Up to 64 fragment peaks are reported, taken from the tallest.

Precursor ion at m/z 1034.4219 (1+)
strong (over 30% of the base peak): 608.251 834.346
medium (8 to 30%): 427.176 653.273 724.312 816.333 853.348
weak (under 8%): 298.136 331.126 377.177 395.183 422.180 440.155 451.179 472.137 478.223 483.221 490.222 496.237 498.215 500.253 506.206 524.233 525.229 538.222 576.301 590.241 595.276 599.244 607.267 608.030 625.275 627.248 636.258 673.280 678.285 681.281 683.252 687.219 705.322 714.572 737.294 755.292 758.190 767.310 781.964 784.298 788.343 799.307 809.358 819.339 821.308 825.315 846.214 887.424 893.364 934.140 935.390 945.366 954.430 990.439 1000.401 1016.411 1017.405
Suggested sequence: AEPEPAEEY
Confidence: 99%
Modified residues: none
Chemical formula: C45H63N9O19
Monoisotopic mass: 1033.4240 Da
Explained intensity: 79%
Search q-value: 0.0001
Source protein: Caprin-1 (CAPRIN1, Q14444)
Location: 275-283
Measured neutral mass: 1033.415 Da
Order taken from the database: A1-E2
What each peak is: {"440.155": "y3", "608.251": "y5", "737.294": "y6", "834.346": "y7", "298.136": "b3", "427.176": "b4", "524.233": "b5", "595.276": "b6", "724.312": "b7", "853.348": "b8", "590.241": "y5-H2O", "816.333": "y7-H2O", "945.366": "y8-H2O", "496.237": "a5", "1016.411": "precursor-H2O", "1017.405": "precursor-NH3", "395.183": "int(PEPA)", "653.273": "int(PEPAEE)", "525.229": "b5 M+1"}

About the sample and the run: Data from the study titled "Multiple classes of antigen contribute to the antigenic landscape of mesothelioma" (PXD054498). The sample analysed here came from Homo sapiens. Conditions of this sample: material: pleural effusion cells; clinical group: epithelioid malignant pleural mesothelioma; extract: HLA class I peptides (W6/32 immunoprecipitation). The workflow contained no protease digestion step. Mass spectrometer used: Bruker Daltonics timsTOF series.